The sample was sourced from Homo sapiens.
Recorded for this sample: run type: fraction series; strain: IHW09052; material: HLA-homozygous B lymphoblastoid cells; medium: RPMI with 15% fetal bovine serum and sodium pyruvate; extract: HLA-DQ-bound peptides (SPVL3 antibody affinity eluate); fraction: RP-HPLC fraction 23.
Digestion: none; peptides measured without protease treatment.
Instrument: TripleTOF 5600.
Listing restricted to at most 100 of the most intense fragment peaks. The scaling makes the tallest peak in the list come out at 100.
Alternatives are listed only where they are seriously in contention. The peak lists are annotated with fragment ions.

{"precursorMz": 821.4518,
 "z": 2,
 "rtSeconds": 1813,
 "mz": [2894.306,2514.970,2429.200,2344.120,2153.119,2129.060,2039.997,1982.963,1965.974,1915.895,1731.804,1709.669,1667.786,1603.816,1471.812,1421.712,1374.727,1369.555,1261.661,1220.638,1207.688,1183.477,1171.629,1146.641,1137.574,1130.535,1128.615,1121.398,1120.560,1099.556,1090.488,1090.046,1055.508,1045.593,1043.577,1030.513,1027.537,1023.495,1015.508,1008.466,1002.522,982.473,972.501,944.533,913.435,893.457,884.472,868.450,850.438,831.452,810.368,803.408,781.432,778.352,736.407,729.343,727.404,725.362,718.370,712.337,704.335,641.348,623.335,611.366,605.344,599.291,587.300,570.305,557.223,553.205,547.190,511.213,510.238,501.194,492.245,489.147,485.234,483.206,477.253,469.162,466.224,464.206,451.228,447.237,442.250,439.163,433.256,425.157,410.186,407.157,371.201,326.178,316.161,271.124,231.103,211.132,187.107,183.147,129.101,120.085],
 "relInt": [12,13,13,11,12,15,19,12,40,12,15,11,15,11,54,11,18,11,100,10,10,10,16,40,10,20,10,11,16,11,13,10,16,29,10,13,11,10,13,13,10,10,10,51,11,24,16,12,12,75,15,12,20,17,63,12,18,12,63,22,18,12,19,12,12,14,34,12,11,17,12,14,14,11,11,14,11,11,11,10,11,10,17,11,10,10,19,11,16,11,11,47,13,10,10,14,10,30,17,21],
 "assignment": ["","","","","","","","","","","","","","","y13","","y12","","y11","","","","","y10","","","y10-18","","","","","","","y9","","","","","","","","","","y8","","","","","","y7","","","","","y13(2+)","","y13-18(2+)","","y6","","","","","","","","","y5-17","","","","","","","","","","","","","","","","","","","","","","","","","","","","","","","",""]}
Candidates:
1. AVPIDTTIIMNGRQI [99%]
Modifications: none; Molecular formula: C71H124N20O22S; Theoretical neutral mass: 1640.8920 Da; Matched intensity: 30%; Bonds covered: 8 of 14; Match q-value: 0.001; From protein: Disintegrin and metalloproteinase domain-containing protein 19 (ADAM19, Q9H013); Location: 589-603; Protein's organism: Homo sapiens; Neutral mass: 1640.889 Da; Order taken from the database: A1-V2, M10-I15